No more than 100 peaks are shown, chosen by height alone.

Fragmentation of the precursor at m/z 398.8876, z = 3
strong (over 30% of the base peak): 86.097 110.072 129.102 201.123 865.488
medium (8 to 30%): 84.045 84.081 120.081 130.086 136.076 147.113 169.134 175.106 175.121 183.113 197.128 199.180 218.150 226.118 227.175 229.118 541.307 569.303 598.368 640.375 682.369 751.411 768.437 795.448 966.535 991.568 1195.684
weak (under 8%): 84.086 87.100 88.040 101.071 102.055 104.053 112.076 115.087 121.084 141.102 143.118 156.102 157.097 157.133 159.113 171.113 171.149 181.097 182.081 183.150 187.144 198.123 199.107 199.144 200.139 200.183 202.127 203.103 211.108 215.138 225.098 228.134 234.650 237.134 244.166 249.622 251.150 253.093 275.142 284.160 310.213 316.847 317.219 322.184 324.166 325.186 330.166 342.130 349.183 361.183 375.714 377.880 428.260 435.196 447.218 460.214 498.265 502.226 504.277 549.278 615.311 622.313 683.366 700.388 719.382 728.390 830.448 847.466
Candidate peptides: {"DLTPQVSHVAK": "almost certain"}
Chemical formula: C52H87N15O17
Monoisotopic mass: 1193.6404 Da
From protein: Vinculin (NEMVEDRAFT_v1g245872, A7SKI3)
Organism: Nematostella vectensis
Observed mass: 1193.641 Da
Stretches of unproven order: D1-L2, S7-H8
Peak identities:
* 84.045 = immonium Q-17
* 84.081 = immonium K-17
* 86.097 = immonium L/I
* 87.100 = immonium L/I 13C
* 88.040 = a1
* 101.071 = immonium Q
* 110.072 = immonium H
* 129.102 = y1-18
* 130.086 = y1-17
* 143.118 = VA-28 internal
* 147.113 = y1
* 159.113 = y3^2+
* 171.113 = VA internal
* 181.097 = TP-18 internal
* 187.144 = LT-28 internal
* 197.128 = LT-18 internal
* 198.123 = PQ-28 internal
* 199.107 = TP internal
* 200.139 = y2-18
* 201.123 = a2
* 202.127 = a2 13C
* 211.108 = b2-18
* 215.138 = LT internal
* 218.150 = y2
* 225.098 = SH internal
* 226.118 = PQ internal
* 228.134 = QV internal
* 229.118 = b2
* 237.134 = HV internal
* 317.219 = y3
* 324.166 = VSH internal
* 325.186 = PQV internal
* 330.166 = b3
* 375.714 = y7-18^2+
* 541.307 = y5
* 549.278 = PQVSH internal
* 640.375 = y6
* 751.411 = y7-17
* 768.437 = y7
* 865.488 = y8
* 966.535 = y9

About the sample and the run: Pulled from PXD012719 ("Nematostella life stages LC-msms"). The sample was sourced from Nematostella vectensis. The sample was digested using trypsin. The instrument used was Q Exactive. Fragment m/z values are singly charged equivalents where a charge could be assigned, and as recorded otherwise.